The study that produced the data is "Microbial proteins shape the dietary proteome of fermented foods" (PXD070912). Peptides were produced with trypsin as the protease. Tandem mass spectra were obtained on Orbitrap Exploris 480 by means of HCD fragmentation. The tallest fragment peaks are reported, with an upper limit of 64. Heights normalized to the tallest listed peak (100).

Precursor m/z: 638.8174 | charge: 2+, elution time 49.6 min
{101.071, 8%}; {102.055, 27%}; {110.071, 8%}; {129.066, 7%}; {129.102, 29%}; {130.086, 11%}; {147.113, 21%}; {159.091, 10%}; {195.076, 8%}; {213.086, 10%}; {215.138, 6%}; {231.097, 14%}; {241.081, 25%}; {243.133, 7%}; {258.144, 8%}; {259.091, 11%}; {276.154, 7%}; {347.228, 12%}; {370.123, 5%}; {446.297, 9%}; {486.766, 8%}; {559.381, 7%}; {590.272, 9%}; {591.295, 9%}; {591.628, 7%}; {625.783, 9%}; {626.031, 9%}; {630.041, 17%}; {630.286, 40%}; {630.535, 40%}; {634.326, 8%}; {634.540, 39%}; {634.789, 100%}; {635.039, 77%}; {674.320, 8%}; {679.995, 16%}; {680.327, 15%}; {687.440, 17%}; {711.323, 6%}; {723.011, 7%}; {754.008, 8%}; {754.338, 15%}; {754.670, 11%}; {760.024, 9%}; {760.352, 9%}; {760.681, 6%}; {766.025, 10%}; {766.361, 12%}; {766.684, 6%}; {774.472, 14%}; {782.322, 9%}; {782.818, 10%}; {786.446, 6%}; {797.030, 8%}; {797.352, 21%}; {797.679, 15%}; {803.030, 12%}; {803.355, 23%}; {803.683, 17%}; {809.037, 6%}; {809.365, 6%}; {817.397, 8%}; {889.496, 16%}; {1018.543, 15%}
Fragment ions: 147.113 [y1 +K], 347.228 [y3 +TV], 446.297 [y4 +V], 559.381 [y5 +I], 687.440 [y7 +GA], 774.472 [y8 +S], 889.496 [y9 +D], 1018.543 [y10 +E], 259.091 [b2 +EE], 129.102 [y1-H2O], 130.086 [y1-NH3], 241.081 [b2-H2O], 370.123 [b3-H2O], 102.055 [a1], 231.097 [a2]
Assignment: EEEDSGAIVTVK (confidence 0.99)
Modified residues: none | Calculated mass: 1275.6194 Da | Share of listed intensity explained: 24%